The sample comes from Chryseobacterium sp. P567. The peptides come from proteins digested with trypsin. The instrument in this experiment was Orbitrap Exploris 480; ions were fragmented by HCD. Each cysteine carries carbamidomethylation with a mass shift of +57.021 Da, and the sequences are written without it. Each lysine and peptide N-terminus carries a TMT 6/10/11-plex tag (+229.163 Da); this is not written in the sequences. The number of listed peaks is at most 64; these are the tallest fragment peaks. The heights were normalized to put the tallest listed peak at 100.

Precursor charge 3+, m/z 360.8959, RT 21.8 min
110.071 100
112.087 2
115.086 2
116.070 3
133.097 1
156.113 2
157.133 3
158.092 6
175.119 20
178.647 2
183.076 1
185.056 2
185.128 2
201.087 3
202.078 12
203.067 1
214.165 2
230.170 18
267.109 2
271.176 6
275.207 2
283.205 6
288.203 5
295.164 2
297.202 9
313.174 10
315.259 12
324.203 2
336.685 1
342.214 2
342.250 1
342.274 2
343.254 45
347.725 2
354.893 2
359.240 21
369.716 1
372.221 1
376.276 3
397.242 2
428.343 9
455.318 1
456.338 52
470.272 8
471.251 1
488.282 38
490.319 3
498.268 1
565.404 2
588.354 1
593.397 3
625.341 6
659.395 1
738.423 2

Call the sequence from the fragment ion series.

Precursor at m/z 360.8959 and 3+, hence neutral mass 1079.666 Da.

The y ions, taken from the C-terminus, build up from water plus a proton (19.018):
y1 175.119: +156.101 = R
y2 288.203: +113.084 = L/I
y3 359.240: +71.037 = A
y4 488.282: +129.042 = E
y5 625.341: +137.059 = H
y6 738.423: +113.082 = L/I
Beyond the last y ion, up to the whole peptide (MH+): 342.25 = L/I with the terminal +229.16

The b series goes from the N-terminus, and its starting value is a proton (1.007):
b1 343.254: +342.247 = L/I with the terminal +229.16
b2 456.338: +113.084 = L/I
b3 593.397: +137.059 = H

The peptide LLHEALR is the match, with a theoretical mass of 1079.665 Da. The steps do not tell L from I, so the letters chosen there are not shown by the ladders.

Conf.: 0.99
Matched peaks: 175.119 y1 +R, 288.203 y2 +L, 359.240 y3 +A, 488.282 y4 +E, 625.341 y5 +H, 313.174 y5++, 738.423 y6 +L, 369.716 y6++, 343.254 b1 +L, 456.338 b2 +L, 593.397 b3 +H, 297.202 b3++, 397.242 b5++ +EA, 158.092 y1-NH3, 271.176 y2-NH3, 342.214 y3-NH3, 470.272 y4-H2O, 471.251 y4-NH3, 315.259 a1, 428.343 a2, 565.404 a3, 354.893 precursor-H2O+++, 157.133 AL-CO internal, 183.076 EA-H2O internal, 185.128 AL internal, 201.087 EA internal, 267.109 HE internal, 110.071 immonium H, 112.087 immonium R-NH3, 230.170 intact tag